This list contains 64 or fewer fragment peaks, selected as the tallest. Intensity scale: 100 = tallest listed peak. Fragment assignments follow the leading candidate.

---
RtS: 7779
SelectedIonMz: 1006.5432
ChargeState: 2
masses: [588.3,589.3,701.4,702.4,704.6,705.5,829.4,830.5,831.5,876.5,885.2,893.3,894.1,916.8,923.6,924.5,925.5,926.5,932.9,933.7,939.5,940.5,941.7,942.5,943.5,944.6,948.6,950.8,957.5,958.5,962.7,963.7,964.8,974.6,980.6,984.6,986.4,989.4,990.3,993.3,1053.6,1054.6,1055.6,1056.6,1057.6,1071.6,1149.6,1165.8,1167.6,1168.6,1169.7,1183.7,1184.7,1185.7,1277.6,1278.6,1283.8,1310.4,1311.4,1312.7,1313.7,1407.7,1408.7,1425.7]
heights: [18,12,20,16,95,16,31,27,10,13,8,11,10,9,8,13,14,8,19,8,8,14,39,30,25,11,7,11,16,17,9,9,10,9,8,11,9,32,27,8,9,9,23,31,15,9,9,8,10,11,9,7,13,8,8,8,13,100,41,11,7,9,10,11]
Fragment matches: 588.3 = y(5), 701.4 = y(6) +I, 829.4 = y(7) +Q, 942.5 = y(8) +L, 1055.6 = y(9) +L, 1168.6 = y(10) +I, 957.5 = b(9), 1183.7 = b(11) +LL, 924.5 = y(8)-H2O, 939.5 = b(9)-H2O, 940.5 = b(9)-NH3, 1053.6 = b(10)-NH3, 1165.8 = b(11)-H2O, 1407.7 = b(13)-NH3, 1169.7 = y(10) 13C, 1408.7 = b(13)-NH3 13C
Assignment: NLTTDNANILLQIDNARL [probable, 90%]
Mods: none | Precursor mass error: +1.0 ppm | Bonds covered: 6 of 17 | Organism: Homo sapiens | Precursor neutral mass: 2011.072 Da | Order taken from the database: N1-N8, D14-L18

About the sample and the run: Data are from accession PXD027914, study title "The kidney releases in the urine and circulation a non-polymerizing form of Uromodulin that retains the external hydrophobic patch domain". The sample is from Homo sapiens. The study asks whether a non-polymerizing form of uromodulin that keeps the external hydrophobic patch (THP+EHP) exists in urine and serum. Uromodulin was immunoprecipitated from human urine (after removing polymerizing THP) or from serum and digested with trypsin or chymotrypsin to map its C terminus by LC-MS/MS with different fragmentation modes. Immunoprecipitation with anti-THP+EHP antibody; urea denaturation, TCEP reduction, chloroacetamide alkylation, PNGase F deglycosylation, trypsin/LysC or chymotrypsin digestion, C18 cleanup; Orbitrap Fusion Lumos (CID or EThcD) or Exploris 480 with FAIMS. Sample conditions: method: Orbitrap Fusion Lumos, chymotrypsin digest, CID. Proteolytic enzyme: chymotrypsin. Acquired with CID fragmentation. Expect fragment mass errors of up to 0.5 m/z.